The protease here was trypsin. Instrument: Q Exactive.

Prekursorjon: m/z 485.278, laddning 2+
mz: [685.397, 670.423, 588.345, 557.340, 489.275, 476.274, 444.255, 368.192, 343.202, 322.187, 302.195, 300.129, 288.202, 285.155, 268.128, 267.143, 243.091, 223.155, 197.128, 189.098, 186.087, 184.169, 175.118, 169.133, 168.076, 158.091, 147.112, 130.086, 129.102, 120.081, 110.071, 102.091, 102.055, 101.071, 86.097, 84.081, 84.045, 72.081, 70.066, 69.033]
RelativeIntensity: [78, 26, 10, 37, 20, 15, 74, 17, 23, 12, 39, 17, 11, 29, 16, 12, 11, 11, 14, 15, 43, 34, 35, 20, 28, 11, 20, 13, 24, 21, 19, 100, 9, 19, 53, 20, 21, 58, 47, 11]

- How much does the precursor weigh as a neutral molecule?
  968.541 Da, found by subtracting 1.00728 from the m/z and multiplying the difference by 2.

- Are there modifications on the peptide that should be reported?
  None to report.

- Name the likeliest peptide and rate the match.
  - QGVPVNSLR [0.99]

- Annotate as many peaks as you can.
  imm(P) at 70.066 | imm(V) at 72.081 | imm(Q-NH3) at 84.045 | imm(L/I) at 86.097 | a1 at 101.071 | a2 at 158.091 | b2-H2O at 168.076 | VP-CO internal at 169.133 | y1 at 175.118 | b2 at 186.087 | VP internal at 197.128 | b3-H2O at 267.143 | b3-NH3 at 268.128 | b3 at 285.155 | y2 at 288.202 | y6(2+) at 343.202 | p-H2O(2+) at 476.274 | y4 at 489.275 | y5 at 588.345 | y6 at 685.397

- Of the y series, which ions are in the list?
  y1, y2, y4, y5 and y6.

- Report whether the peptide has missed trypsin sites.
  No missed cleavages.